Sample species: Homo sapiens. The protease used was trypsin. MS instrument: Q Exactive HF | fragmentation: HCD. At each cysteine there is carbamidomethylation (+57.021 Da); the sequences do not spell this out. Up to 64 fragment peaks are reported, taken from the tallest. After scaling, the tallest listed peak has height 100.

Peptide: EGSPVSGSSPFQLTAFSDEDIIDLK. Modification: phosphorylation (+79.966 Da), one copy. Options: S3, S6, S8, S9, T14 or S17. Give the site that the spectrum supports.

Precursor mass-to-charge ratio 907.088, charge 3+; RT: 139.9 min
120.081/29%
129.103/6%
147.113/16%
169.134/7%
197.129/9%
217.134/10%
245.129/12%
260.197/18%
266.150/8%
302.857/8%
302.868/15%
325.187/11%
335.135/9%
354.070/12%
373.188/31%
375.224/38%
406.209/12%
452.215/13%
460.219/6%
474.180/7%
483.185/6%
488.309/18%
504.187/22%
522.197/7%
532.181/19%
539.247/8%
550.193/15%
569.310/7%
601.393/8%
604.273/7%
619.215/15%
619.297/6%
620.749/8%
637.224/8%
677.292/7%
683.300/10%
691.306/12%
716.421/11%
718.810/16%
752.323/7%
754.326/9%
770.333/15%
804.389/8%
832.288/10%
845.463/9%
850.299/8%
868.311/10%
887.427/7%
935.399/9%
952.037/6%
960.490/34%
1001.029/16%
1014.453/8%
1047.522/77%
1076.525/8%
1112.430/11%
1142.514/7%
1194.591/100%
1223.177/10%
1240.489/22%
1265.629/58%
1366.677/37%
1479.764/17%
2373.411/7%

The modified residue is S3: EGS(+79.97)PVSGSSPFQLTAFSDEDIIDLK. The ions b3+ at 354.070 and b5+ at 550.193 fit S3 and not S6. On the basis of b3+ at 354.070, b5+ at 550.193 and b6+ at 637.224, the site that fits is S3, not S8. The site that agrees with b3+ at 354.070, b5+ at 550.193 and b6+ at 637.224 is S3 and not S9.

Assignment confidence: 0.99
Fragment ions: y1+ at 147.113, y2+ at 260.197, y3+ at 375.224, y4+ at 488.309, y5+ at 601.393, y6+ at 716.421, y7+ at 845.463, y8+ at 960.490, y9+ at 1047.522, y10+ at 1194.591, y11+ at 1265.629, y12+ at 1366.677, y13+ at 1479.764, b3+ at 354.070, b5+ at 550.193, b6+ at 637.224, b9+ at 868.311, b11+ at 1112.430, b12+ at 1240.489, y1-H2O+ at 129.103, y20-H2O++ at 1076.525, b5-H3PO4+ at 452.215, b5-H2O+ at 532.181, b6-H3PO4+ at 539.247, b6-H2O+ at 619.215, b8-H3PO4+ at 683.300, b9-H3PO4+ at 770.333, b9-H2O+ at 850.299, b11-H3PO4+ at 1014.453, b12-H3PO4+ at 1142.514, a5+ at 522.197, int(PV-CO) at 169.134, int(PV) at 197.129, int(PF-CO) at 217.134, int(PF) at 245.129, int(PFQ) at 373.188, int(SPFQ) at 460.219, imm(F) at 120.081